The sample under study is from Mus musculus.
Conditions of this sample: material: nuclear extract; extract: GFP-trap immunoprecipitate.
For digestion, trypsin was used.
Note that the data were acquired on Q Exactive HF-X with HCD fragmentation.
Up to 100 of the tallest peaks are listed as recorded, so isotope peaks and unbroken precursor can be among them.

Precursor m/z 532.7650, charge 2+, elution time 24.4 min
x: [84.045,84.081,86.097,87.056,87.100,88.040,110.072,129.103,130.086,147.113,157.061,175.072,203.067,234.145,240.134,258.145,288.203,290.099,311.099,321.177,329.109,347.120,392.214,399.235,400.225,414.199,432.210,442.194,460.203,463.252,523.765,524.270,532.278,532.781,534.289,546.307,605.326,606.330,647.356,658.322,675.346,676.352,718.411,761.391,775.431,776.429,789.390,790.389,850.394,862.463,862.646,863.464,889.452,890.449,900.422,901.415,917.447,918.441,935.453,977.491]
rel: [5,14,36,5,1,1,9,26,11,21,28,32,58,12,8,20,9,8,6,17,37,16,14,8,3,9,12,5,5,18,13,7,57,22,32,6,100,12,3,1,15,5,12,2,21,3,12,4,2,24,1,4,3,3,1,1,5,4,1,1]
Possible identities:
* SDSGIAAAASSK, high
Elemental formula: C42H73N13O19
Theoretical neutral mass: 1063.5146 Da
Intensity explained: 68%
Cleavages seen: 10 of 11
Residues whose order the peaks leave open: none
Peak identities: 147.113 y1, 234.145 y2, 321.177 y3, 392.214 y4, 463.252 y5, 605.326 y7, 718.411 y8, 775.431 y9, 862.463 y10, 977.491 y11, 203.067 b2, 290.099 b3, 347.120 b4, 460.203 b5, 129.103 y1-H2O, 130.086 y1-NH3, 329.109 b4-H2O, 442.194 b5-H2O, 175.072 a2, 432.210 a5, 523.765 precursor-H2O(2+), 240.134 int SGI-H2O, 258.145 int SGI, 84.081 imm. K-NH3, 86.097 imm. L/I, 88.040 imm. D, 87.100 imm. L/I+i, 524.270 precursor-H2O(2+)+i, 606.330 y7+i, 776.429 y9+i, 863.464 y10+i